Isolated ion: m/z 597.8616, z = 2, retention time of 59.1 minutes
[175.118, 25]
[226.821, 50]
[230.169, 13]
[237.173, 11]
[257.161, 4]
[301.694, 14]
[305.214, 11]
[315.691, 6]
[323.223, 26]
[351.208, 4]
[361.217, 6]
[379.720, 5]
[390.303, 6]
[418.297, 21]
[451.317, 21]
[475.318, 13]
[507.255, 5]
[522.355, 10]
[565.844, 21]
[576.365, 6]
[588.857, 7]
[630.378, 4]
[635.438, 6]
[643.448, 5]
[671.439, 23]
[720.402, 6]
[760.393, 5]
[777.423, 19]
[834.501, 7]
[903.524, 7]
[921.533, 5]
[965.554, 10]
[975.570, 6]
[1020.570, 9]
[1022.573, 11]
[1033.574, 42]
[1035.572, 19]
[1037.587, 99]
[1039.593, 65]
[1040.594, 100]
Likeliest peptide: (+304.21)-LGPVYSVR
How sure: very high, 99%
Mods: a TMTpro tag on the N-terminus; Molecular formula: C49[13C]7H92N12[15N]2O14; Monoisotopic mass: 1193.7093 Da; Intensity explained: 24%; Backbone bonds with an ion: 6 of 7; Residues whose order the peaks leave open: P3-V4
Fragment assignments: y1 = 175.118, y3 = 361.217, y6 = 720.402, y7 = 777.423, b1 = 418.297, b2 = 475.318, b4 = 671.439, b5 = 834.501, b6 = 921.533, y2-NH3 = 257.161, y4-NH3 = 507.255, y7-NH3 = 760.393, b6-H2O = 903.524, a1 = 390.303, a4 = 643.448, p-H2O++ = 588.857, intact tag = 305.214

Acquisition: The digesting enzyme was trypsin. Tandem mass spectra were obtained on Orbitrap Fusion Lumos.